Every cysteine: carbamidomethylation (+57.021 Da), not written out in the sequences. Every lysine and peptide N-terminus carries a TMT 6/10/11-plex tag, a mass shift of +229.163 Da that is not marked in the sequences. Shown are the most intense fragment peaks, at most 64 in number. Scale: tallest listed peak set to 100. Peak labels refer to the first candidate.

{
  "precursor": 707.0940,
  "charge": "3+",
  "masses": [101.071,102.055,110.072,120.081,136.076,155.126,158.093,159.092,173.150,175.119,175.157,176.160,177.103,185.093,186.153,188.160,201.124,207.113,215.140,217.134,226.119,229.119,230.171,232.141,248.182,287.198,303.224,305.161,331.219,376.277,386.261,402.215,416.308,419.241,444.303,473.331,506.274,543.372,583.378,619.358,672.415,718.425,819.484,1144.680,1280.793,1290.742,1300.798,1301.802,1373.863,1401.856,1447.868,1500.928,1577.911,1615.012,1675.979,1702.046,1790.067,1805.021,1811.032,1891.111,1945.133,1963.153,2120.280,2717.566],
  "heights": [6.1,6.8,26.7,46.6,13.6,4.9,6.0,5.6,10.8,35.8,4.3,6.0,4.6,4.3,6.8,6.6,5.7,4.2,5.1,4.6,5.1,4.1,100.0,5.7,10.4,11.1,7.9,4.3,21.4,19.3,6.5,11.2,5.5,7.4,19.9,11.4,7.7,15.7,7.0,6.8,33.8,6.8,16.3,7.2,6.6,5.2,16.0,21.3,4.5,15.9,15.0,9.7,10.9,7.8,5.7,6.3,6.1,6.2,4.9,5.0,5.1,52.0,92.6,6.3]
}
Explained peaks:
y1 175.12
y3 419.24
y4 506.27
y5 619.36
y6 718.43
y9 1300.80
y10 1447.87
y12 1675.98
b1 331.22
b2 444.30
b3 543.37
b4 672.42
b5 819.48
b8 1401.86
b9 1500.93
y1-NH3 158.09
y2-NH3 305.16
y3-NH3 402.22
a1 303.22
a2 416.31
a8 1373.86
internal-PQK 583.38
imm(Q) 101.07
imm(E) 102.06
imm(F) 120.08
tag ion 230.17
y9 13C 1301.80
Leading candidate: TLVEFPQKVLSPFR
Est. probability: 0.99
Molecular formula: C95[13C]8H165N21[15N]2O24
Calculated monoisotopic mass: 2118.2607 Da
Backbone bonds with an ion: 10 of 13
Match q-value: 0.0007
Measured neutral mass: 2118.260 Da

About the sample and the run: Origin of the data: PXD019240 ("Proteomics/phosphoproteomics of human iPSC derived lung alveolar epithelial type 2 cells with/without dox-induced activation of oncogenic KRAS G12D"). Species of origin: Homo sapiens. Sample conditions: strain: iPSC line with NKX2-1 GFP and SFTPC tdTomato reporters; material: iPSC-derived alveolar epithelial type 2 cells; genotype: doxycycline-inducible KRAS G12D in AAVS1; extract: whole proteome; tmt mix: doxycycline vs vehicle. Enzymatic digestion was performed using trypsin. Instrument | Q Exactive HF-X. Charge deconvolution was applied to those fragments whose charge was readable.